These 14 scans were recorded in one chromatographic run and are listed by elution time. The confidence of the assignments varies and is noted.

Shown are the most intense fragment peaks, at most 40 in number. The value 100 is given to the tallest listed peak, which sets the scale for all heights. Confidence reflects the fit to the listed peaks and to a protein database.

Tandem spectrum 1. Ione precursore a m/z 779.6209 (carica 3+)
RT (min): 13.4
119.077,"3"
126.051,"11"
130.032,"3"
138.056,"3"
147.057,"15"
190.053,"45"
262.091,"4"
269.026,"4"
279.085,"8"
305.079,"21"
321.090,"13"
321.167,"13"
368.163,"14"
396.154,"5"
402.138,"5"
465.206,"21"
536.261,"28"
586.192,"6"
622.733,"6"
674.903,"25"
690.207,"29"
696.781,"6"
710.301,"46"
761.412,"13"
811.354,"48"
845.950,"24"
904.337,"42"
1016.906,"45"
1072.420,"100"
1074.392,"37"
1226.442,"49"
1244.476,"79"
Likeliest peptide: [+42.0106]-M[+15.9949]DPNC[+71.0371]SC[+71.0371]AAGDSC[+71.0371]TC[+71.0371]AGSC[+71.0371]K 0.90
Peaks accounted for:
190.053 b1
305.079 b2
402.138 b3
465.206 y4
622.733 y11(2+)
710.301 y6
811.354 y7
1016.906 y18(2+)
1072.420 y9
1074.392 y19(2+)
1226.442 y11-H2O
1244.476 y11

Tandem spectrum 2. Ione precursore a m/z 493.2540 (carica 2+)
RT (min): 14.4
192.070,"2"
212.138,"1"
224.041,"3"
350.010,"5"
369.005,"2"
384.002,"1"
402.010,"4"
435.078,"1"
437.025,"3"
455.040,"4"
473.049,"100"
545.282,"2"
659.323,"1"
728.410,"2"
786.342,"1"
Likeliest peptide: [+42.0106]-AAAAGGPC[+71.0371]VR 0.45
Peaks accounted for:
545.282 y4
659.323 y6

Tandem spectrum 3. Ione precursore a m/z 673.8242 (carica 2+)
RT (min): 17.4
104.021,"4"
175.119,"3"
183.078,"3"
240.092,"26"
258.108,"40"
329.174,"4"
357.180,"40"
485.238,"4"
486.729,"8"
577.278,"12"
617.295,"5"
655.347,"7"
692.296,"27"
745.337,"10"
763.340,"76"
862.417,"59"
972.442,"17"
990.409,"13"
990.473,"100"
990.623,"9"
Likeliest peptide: [+42.0106]-ASGVQVADEVC[+71.0371]R 0.90
Peaks accounted for:
175.119 y1
183.078 b2-H2O
258.108 b3
357.180 b4
485.238 b5
486.729 y8-H2O(2+)
577.278 y4
617.295 y11(2+)
655.347 b7
692.296 y5
745.337 y6-H2O
763.340 y6
862.417 y7
972.442 y8-H2O
990.473 y8

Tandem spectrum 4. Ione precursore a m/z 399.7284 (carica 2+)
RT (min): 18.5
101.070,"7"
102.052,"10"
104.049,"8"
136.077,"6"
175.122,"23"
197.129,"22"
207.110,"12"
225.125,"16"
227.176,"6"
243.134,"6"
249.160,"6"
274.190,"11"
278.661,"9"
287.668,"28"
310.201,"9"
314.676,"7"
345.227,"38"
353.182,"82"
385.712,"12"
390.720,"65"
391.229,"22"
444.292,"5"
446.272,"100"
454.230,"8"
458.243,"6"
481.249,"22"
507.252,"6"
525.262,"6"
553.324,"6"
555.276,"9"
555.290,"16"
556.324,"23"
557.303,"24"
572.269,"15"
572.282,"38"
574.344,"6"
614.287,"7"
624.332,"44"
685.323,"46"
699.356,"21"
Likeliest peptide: LNPEAVR 0.75
Peaks accounted for:
175.122 y1
274.190 y2
345.227 y3
390.720 parent-H2O(2+)
454.230 b4
507.252 b5-H2O
525.262 b5
624.332 b6

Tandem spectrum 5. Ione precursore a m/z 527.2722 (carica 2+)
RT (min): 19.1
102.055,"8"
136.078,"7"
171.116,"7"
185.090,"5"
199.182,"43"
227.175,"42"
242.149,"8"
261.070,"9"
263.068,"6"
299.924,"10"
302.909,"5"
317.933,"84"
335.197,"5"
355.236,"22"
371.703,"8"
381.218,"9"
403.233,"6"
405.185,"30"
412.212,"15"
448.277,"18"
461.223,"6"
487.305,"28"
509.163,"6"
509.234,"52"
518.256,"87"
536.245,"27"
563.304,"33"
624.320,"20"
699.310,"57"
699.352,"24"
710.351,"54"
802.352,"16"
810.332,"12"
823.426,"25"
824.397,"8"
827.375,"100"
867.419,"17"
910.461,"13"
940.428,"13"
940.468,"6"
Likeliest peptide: LIQYC[+71.0371]QSK 0.90
Peaks accounted for:
136.078 immonium Y
199.182 a2
227.175 b2
355.236 b3
405.185 y6-H2O(2+)
536.245 y4
699.310 y5
810.332 y6-NH3
827.375 y6
940.468 y7

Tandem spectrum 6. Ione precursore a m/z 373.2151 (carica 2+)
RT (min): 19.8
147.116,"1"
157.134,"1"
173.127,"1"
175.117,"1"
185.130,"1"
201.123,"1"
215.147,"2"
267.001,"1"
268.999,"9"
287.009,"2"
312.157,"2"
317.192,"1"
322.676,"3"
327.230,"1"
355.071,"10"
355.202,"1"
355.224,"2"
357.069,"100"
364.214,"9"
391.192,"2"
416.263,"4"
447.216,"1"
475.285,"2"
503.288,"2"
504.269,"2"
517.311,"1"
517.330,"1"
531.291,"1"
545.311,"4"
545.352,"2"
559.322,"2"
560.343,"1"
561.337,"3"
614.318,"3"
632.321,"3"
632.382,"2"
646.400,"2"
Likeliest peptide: LSEAGLR 0.30; else ISELGAR 0.30
Peaks accounted for under the best match:
173.127 a2
175.117 y1
201.123 b2
312.157 b3-H2O
364.214 parent-H2O(2+)
416.263 y4
545.311 y5
614.318 y6-H2O

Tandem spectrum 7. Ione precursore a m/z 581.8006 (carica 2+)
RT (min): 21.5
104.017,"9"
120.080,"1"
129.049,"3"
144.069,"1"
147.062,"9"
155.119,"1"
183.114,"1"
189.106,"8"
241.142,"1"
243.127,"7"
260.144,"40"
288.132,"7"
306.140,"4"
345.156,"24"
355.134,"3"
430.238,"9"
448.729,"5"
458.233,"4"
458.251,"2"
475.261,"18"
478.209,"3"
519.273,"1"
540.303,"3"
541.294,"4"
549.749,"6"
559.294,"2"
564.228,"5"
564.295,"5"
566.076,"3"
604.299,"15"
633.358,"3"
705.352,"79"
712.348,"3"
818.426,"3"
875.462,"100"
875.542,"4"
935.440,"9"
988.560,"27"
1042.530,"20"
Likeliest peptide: C[+71.0371]LGLTEAQTR 0.90
Peaks accounted for:
260.144 a2
345.156 b3
458.233 y4-NH3
458.251 b4
475.261 y4
559.294 b5
604.299 y5
705.352 y6
818.426 y7
875.462 y8
988.560 y9

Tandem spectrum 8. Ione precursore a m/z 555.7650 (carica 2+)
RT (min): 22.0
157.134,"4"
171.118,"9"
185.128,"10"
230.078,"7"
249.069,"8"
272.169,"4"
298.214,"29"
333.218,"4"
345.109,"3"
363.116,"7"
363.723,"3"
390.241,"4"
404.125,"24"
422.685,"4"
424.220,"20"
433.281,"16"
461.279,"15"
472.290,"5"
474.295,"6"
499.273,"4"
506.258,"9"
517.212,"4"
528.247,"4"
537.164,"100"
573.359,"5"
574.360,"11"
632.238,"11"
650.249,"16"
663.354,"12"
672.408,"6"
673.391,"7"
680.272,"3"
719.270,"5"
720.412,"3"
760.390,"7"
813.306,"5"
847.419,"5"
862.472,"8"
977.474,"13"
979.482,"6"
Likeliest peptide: ALLYLC[+71.0371]GGDD 0.90
Peaks accounted for:
157.134 a2
185.128 b2
230.078 int GGD
249.069 y2
298.214 b3
345.109 y4-H2O
363.116 y4
390.241 int LLY
404.125 int C[+71.0371]GGD
433.281 a4
461.279 b4
537.164 y5
574.360 b5
632.238 y6-H2O
650.249 y6
813.306 y7
977.474 b9

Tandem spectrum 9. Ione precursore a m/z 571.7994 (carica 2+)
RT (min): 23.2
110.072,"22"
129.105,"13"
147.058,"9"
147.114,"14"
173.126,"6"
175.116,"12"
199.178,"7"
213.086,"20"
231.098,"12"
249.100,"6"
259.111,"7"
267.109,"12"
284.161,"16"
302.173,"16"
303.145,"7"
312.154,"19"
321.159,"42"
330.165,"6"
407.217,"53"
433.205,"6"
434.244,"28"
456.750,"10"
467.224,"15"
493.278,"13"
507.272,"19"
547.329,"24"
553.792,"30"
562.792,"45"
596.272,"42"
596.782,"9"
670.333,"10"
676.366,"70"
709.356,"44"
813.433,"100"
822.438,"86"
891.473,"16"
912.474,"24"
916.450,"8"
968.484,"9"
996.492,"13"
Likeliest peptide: [+42.0106]-STVHEILC[+71.0371]K 0.90
Peaks accounted for:
110.072 immonium H
147.114 y1
213.086 b2-H2O
231.098 b2
249.100 int HE-H2O
267.109 int HE
302.173 a3
312.154 b3-H2O
321.159 y2
330.165 b3
407.217 y6(2+)
434.244 y3
456.750 y7(2+)
467.224 b4
493.278 int HEIL
507.272 y8(2+)
547.329 y4
562.792 parent-H2O(2+)
596.272 b5
676.366 y5
709.356 b6
813.433 y6
822.438 b7
968.484 a8
996.492 b8

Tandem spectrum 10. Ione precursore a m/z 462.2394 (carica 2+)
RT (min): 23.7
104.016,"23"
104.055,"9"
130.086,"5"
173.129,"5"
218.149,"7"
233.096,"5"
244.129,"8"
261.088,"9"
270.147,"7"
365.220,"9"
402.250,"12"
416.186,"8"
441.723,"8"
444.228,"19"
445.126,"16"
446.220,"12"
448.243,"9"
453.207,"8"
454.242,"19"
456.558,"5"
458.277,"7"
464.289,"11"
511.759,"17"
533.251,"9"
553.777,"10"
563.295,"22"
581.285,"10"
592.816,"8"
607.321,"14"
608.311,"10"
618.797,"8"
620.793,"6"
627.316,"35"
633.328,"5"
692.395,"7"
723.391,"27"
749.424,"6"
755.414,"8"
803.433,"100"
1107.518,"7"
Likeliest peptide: C[+71.0371]GDLVFAK 0.90
Peaks accounted for:
130.086 y1-NH3
218.149 y2
365.220 y3
464.289 y4
692.395 y6
749.424 y7

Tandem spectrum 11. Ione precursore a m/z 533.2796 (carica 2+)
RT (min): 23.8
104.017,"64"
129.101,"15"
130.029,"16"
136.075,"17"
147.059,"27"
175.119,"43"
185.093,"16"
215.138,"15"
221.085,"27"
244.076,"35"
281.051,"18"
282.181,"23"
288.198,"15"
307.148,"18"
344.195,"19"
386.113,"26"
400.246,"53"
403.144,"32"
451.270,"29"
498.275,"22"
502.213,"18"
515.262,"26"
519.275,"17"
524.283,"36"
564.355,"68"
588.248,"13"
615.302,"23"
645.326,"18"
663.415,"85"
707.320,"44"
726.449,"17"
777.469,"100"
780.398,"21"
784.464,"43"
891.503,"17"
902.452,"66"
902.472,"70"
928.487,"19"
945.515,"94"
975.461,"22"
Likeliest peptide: C[+71.0371]NNVLYIR 0.90
Peaks accounted for:
136.075 immonium Y
147.059 a1
175.119 y1
288.198 y2
386.113 b3-NH3
403.144 b3
451.270 y3
502.213 b4
524.283 parent-H2O(2+)
564.355 y4
615.302 b5
663.415 y5
777.469 y6
891.503 y7

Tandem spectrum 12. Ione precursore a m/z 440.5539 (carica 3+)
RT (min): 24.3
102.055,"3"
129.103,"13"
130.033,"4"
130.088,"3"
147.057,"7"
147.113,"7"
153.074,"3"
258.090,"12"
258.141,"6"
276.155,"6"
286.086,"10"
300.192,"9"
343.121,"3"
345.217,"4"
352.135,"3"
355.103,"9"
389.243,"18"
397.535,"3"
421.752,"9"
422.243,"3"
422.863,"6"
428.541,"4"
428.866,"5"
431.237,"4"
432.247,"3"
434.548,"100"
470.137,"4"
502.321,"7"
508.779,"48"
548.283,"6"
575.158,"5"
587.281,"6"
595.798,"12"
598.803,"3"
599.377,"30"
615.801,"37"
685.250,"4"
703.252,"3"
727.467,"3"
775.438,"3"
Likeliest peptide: EC[+71.0371]C[+71.0371]DKPLLEK 0.90
Peaks accounted for:
102.055 a1
129.103 y1-H2O
130.088 y1-NH3
147.113 y1
258.141 y2-H2O
276.155 y2
286.086 b2-H2O
300.192 y5(2+)
352.135 b5-H2O(2+)
389.243 y3
397.535 y9(3+)
421.752 y7(2+)
434.548 parent-H2O(3+)
502.321 y4
508.779 y8(2+)
575.158 b4-H2O
587.281 y9-NH3(2+)
595.798 y9(2+)
599.377 y5
703.252 b5-H2O
727.467 y6

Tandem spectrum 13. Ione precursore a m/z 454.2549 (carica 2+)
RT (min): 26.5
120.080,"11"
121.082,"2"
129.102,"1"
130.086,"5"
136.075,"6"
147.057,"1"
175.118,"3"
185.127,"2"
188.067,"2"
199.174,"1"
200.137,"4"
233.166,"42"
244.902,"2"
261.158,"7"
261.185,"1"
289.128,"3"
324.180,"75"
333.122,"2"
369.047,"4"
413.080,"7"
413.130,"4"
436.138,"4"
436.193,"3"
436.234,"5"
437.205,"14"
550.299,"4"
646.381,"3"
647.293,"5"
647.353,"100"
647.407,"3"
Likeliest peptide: unknown

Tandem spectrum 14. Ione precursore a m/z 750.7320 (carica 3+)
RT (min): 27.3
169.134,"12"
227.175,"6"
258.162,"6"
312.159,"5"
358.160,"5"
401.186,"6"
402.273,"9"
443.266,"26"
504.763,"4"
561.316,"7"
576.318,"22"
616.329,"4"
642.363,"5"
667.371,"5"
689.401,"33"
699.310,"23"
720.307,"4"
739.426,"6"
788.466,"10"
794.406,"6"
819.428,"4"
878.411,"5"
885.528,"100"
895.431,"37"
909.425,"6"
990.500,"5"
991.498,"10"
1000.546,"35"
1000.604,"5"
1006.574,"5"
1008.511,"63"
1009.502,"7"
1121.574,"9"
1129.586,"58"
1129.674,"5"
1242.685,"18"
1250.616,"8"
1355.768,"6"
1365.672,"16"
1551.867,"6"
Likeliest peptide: WVDPNSPVLLEDPVLC[+71.0371]ALAK 0.90
Peaks accounted for:
227.175 int LL
258.162 a2
358.160 int LED
401.186 b3
402.273 y4
443.266 y8(2+)
576.318 y5
667.371 int PVLLED
689.401 y6
699.310 b6
788.466 y7
878.411 b8-NH3
885.528 y8
895.431 b8
990.500 b9-H2O
991.498 b9-NH3
1000.546 y9
1008.511 b9
1129.586 y10
1242.685 y11
1355.768 y12
1365.672 b12
1551.867 y14

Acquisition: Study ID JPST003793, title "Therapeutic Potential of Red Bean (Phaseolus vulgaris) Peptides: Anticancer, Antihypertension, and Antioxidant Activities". The sample derives from Homo sapiens. Sample conditions: strain: SiHa (cervical carcinoma); material: cells; treatment: untreated; time: 24 h; medium: DMEM with 10% fetal bovine serum; method: nanoLC-Q-TOF shotgun proteomics. The proteins underwent trypsin digestion.